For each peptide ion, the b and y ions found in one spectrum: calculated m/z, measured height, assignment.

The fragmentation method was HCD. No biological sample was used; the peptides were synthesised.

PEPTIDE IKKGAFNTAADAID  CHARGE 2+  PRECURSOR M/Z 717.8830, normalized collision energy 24
134.045 | 0.01 (y1)
242.186 | 0.05 (b2)
247.129 | 0.13 (y2)
318.166 | 0.03 (y3)
370.281 | 0.01 (b3)
427.303 | 0.01 (b4)
430.753 | 0.01 (b8^2+)
433.193 | 0.01 (y4)
466.272 | 0.02 (b9^2+)
498.340 | 0.02 (b5)
501.790 | 0.03 (b10^2+)
504.230 | 0.01 (y5)
559.304 | 0.21 (b11^2+)
575.267 | 0.01 (y6)
594.822 | 0.78 (b12^2+)
645.408 | 0.02 (b6)
651.364 | 1.00 (b13^2+)
661.341 | 0.02 (y13^2+)
676.315 | 0.01 (y7)
759.451 | 0.02 (b7)
860.499 | 0.01 (b8)
931.536 | 0.02 (b9)
937.426 | 0.01 (y9)
1002.573 | 0.03 (b10)
1065.485 | 0.01 (y11)
1117.600 | 0.04 (b11)
1188.637 | 0.10 (b12)
1193.580 | 0.02 (y12)

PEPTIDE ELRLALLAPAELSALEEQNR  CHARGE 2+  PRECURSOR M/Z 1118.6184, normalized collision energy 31
175.119 | 0.25 (y1)
399.235 | 0.20 (b3)
417.220 | 0.24 (y3)
546.263 | 0.38 (y4)
675.306 | 0.06 (y5)
696.440 | 0.15 (b6)
809.524 | 0.17 (b7)
880.561 | 0.29 (b8)
946.459 | 0.09 (y8)
1054.097 | 1.00 (y19^2+)
1059.543 | 0.25 (y9)
1177.694 | 0.21 (b11)
1356.675 | 0.61 (y12)
1427.713 | 0.28 (y13)
1448.847 | 0.07 (b14)
1540.797 | 0.17 (y14)
1653.881 | 0.08 (y15)
1690.974 | 0.17 (b16)
1820.016 | 0.11 (b17)
1838.002 | 0.11 (y17)

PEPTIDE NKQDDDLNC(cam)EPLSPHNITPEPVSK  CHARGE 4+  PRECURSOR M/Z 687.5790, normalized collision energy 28
147.113 | 0.01 (y1)
234.145 | 0.07 (y2)
243.145 | 0.05 (b2)
301.132 | 0.01 (b5^2+)
328.684 | 0.02 (y6^2+)
333.213 | 0.01 (y3)
358.646 | 0.03 (b6^2+)
371.204 | 0.03 (b3)
379.208 | 0.01 (y7^2+)
415.188 | 0.02 (b7^2+)
430.266 | 0.12 (y4)
472.209 | 0.09 (b8^2+)
486.231 | 0.03 (b4)
505.944 | 0.17 (y14^3+)
552.225 | 0.09 (b9^2+)
559.309 | 0.01 (y5)
561.301 | 0.08 (y10^2+)
601.258 | 0.03 (b5)
602.301 | 0.04 (y16^3+)
609.828 | 0.13 (y11^2+)
616.746 | 0.02 (b10^2+)
640.316 | 0.02 (y17^3+)
653.344 | 0.10 (y12^2+)
656.361 | 0.12 (y6)
665.272 | 0.01 (b11^2+)
678.010 | 0.01 (y18^3+)
709.886 | 0.04 (y13^2+)
716.285 | 0.18 (b6)
757.409 | 0.07 (y7)
758.412 | 1.00 (y14^2+)
822.933 | 0.07 (y15^2+)
829.369 | 0.12 (b7)
870.493 | 0.02 (y8)
902.949 | 0.10 (y16^2+)
943.412 | 0.07 (b8)
959.970 | 0.04 (y17^2+)
984.536 | 0.02 (y9)
1103.442 | 0.01 (b9)
1121.595 | 0.01 (y10)
1218.648 | 0.04 (y11)
1232.485 | 0.02 (b10)
1305.680 | 0.01 (y12)
1418.764 | 0.01 (y13)
1515.817 | 0.01 (y14)

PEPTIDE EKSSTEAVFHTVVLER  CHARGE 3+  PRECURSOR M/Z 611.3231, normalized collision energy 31
175.119 | 0.29 (y1)
258.145 | 0.12 (b2)
304.162 | 0.05 (y2)
345.177 | 0.04 (b3)
417.246 | 0.14 (y3)
427.248 | 0.29 (y7^2+)
500.782 | 0.17 (y8^2+)
516.314 | 0.30 (y4)
550.317 | 0.18 (y9^2+)
558.770 | 0.06 (b10^2+)
585.835 | 0.20 (y10^2+)
615.382 | 0.49 (y5)
650.356 | 0.16 (y11^2+)
700.880 | 0.14 (y12^2+)
716.430 | 0.92 (y6)
744.396 | 0.36 (y13^2+)
787.912 | 1.00 (y14^2+)
832.405 | 0.07 (b8)
853.489 | 0.53 (y7)
1000.557 | 0.66 (y8)
1099.626 | 0.20 (y9)

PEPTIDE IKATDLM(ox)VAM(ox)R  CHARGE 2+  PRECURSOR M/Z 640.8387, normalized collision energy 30
175.119 | 0.16 (y1)
242.186 | 0.45 (b2)
313.223 | 0.20 (b3)
322.154 | 0.03 (y2)
393.191 | 0.07 (y3)
492.260 | 0.04 (y4)
529.298 | 0.12 (b5)
584.297 | 0.72 (y10^2+)
639.295 | 0.12 (y5)
752.379 | 0.18 (y6)
789.417 | 0.02 (b7)
867.406 | 0.18 (y7)
968.454 | 0.39 (y8)
1039.491 | 1.00 (y9)
1167.586 | 0.03 (y10)

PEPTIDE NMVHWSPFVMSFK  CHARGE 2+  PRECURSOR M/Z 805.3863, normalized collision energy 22
147.113 | 0.15 (y1)
246.091 | 0.25 (b2)
294.181 | 0.09 (y2)
345.159 | 0.38 (b3)
482.218 | 0.49 (b4)
512.254 | 0.13 (y4)
633.310 | 1.00 (y10^2+)
668.297 | 0.45 (b5)
682.845 | 0.51 (y11^2+)
755.329 | 0.32 (b6)
855.443 | 0.14 (y7)
942.475 | 0.58 (y8)
1128.555 | 0.66 (y9)

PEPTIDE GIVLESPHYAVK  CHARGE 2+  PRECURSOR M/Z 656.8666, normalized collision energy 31
147.113 | 0.35 (y1)
171.113 | 0.82 (b2)
246.181 | 0.10 (y2)
270.181 | 1.00 (b3)
317.218 | 0.13 (y3)
383.265 | 0.13 (b4)
401.216 | 0.08 (y7^2+)
465.738 | 0.04 (y8^2+)
480.282 | 0.19 (y4)
512.308 | 0.03 (b5)
522.280 | 0.29 (y9^2+)
571.814 | 0.28 (y10^2+)
599.340 | 0.03 (b6)
617.341 | 0.17 (y5)
714.393 | 0.41 (y6)
801.425 | 0.55 (y7)
930.468 | 0.75 (y8)
996.515 | 0.10 (b9)
1043.552 | 0.68 (y9)
1142.620 | 0.26 (y10)
1166.620 | 0.04 (b11)

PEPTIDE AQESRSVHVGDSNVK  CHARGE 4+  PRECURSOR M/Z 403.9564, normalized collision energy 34
147.113 | 0.56 (y1)
200.103 | 0.18 (b2)
246.181 | 0.18 (y2)
359.690 | 0.02 (y7^2+)
360.224 | 0.06 (y3)
428.893 | 0.06 (y12^3+)
447.256 | 0.34 (y4)
448.223 | 0.07 (b8^2+)
471.908 | 0.06 (y13^3+)
514.594 | 0.04 (y14^3+)
562.283 | 0.13 (y5)
583.781 | 0.10 (b11^2+)
619.305 | 1.00 (y6)
627.297 | 0.03 (b12^2+)
642.836 | 0.03 (y12^2+)
707.358 | 0.03 (y13^2+)
718.373 | 0.39 (y7)
758.379 | 0.11 (b7)
855.432 | 0.03 (y8)
895.438 | 0.03 (b8)

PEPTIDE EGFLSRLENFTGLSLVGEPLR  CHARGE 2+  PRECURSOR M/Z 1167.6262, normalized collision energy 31
175.119 | 0.30 (y1)
334.140 | 0.05 (b3)
385.256 | 0.56 (y3)
571.320 | 0.16 (y5)
571.332 | 0.16 (y11^2+)
690.357 | 0.11 (b6)
783.472 | 0.08 (y7)
832.936 | 0.05 (b15^2+)
870.504 | 0.11 (y8)
932.484 | 0.21 (b8)
1040.610 | 0.11 (y10)
1103.105 | 1.00 (y20^2+)
1141.658 | 0.12 (y11)
1193.595 | 0.07 (b10)
1288.726 | 0.08 (y12)
1402.769 | 0.28 (y13)
1531.812 | 0.07 (y14)
1644.896 | 0.12 (y15)
1763.933 | 0.05 (b16)
1949.997 | 0.14 (b18)

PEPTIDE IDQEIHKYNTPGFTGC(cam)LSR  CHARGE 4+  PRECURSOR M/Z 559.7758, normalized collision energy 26
175.119 | 0.04 (y1)
188.121 | 0.01 (y3^2+)
229.118 | 0.13 (b2)
262.151 | 0.24 (y2)
268.136 | 0.13 (y4^2+)
296.647 | 0.09 (y5^2+)
347.171 | 0.21 (y6^2+)
357.177 | 0.02 (b3)
375.235 | 0.49 (y3)
420.705 | 0.02 (y7^2+)
447.226 | 0.01 (b11^3+)
466.233 | 0.04 (b12^3+)
486.219 | 0.07 (b4)
497.742 | 0.06 (y9^2+)
500.914 | 0.01 (y13^3+)
515.256 | 0.05 (b13^3+)
535.266 | 0.47 (y4)
548.266 | 0.02 (y10^2+)
548.939 | 0.11 (b14^3+)
567.946 | 0.05 (b15^3+)
592.287 | 1.00 (y5)
599.304 | 0.03 (b5)
621.809 | 0.05 (b10^2+)
658.984 | 0.04 (b17^3+)
669.995 | 0.01 (y17^3+)
670.336 | 0.01 (b11^2+)
687.995 | 0.01 (b18^3+)
693.335 | 0.37 (y6)
698.846 | 0.33 (b12^2+)
708.337 | 0.07 (y18^3+)
736.362 | 0.04 (b6)
750.867 | 0.04 (y13^2+)
772.381 | 0.48 (b13^2+)
822.904 | 0.08 (b14^2+)
840.403 | 0.03 (y7)
851.415 | 0.09 (b15^2+)
897.425 | 0.04 (y8)
931.431 | 0.05 (b16^2+)
994.477 | 0.03 (y9)
1242.611 | 0.02 (b10)